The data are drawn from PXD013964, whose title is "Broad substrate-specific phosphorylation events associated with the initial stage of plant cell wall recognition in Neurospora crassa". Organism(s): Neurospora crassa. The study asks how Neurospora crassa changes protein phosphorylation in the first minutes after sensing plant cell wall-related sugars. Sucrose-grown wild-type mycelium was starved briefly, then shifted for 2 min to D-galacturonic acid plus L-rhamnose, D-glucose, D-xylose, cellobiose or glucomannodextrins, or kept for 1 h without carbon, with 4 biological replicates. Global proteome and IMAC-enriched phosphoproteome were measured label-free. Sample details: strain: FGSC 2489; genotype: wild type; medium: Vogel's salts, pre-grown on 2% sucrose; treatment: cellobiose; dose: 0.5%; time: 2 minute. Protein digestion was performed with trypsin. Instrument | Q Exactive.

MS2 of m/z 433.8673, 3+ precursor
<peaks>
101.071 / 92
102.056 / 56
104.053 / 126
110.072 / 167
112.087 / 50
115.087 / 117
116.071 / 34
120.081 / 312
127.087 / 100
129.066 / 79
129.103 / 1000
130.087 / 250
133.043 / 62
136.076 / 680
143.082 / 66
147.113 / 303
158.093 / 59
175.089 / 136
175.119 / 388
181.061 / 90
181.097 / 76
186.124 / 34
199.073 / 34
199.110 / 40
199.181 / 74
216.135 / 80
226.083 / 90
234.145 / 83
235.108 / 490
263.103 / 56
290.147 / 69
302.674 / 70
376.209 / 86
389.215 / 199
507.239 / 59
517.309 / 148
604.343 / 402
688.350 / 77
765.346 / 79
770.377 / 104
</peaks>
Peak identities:
ion	m/z
a1	101.07
imm(E)	102.06
y1-H2O	129.10
y1-NH3	130.09
imm(C(cam))	133.04
imm(Y)	136.08
y1	147.11
b2-H2O	226.08
y6	765.35
Candidates:
- QDYKEDC(cam)TLK (uncertain)
Neutral mass: 1298.580 Da